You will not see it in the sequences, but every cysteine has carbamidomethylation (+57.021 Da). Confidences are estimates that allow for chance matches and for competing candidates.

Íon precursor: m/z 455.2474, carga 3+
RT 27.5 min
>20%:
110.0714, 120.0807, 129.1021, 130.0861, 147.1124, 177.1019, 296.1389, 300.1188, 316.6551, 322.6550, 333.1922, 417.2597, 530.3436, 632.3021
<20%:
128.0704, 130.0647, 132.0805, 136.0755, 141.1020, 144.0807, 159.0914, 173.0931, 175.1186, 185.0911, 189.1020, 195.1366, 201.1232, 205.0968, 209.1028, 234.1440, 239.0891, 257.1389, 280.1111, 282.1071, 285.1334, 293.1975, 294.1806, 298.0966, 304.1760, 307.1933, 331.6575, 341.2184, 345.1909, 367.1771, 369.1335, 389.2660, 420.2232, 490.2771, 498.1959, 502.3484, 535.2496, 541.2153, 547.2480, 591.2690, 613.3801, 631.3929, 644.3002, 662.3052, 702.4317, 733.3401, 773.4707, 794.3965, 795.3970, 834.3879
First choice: RFILTAAHCFK [0.99]
Intensity explained: 45%
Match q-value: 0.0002
Species: Salmo salar
Peak labels:
- immonium F, 120.0807
- immonium H, 110.0714
- y1-H2O, 129.1021
- b3, 417.2597
- y1, 147.1124
- y4++, 296.1389
- b4, 530.3436
- y1-NH3, 130.0861
- y4, 591.2690
- b5-H2O, 613.3801
- a3, 389.2660
- y5, 662.3052
- a4, 502.3484
- b2, 304.1760
- y6, 733.3401
- b6, 702.4317
- b5-H2O++, 307.1933
- b7, 773.4707
- y5++, 331.6575
- b5, 631.3929
- int. AHC, 369.1335
- y2, 294.1806
- y7, 834.3879
- y6++, 367.1771
- b2-NH3++, 144.0807

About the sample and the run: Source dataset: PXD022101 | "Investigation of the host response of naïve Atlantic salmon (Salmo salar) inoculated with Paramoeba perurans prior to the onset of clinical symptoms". Sample source (organism): Salmo salar. Naive Atlantic salmon were challenged with the amoeba Paramoeba perurans, the cause of amoebic gill disease, and gill and serum were sampled from unchallenged controls and at 2, 3, 4, 7, 9, 11 and 14 days post-inoculation (four fish per timepoint). Label-free proteomics compared each timepoint with naive controls to characterise the early host immune response. This deposit holds serum runs only. Sample conditions: material: blood serum. Digestion of the proteins employed trypsin. Instrument: Q Exactive (fragmentation by HCD).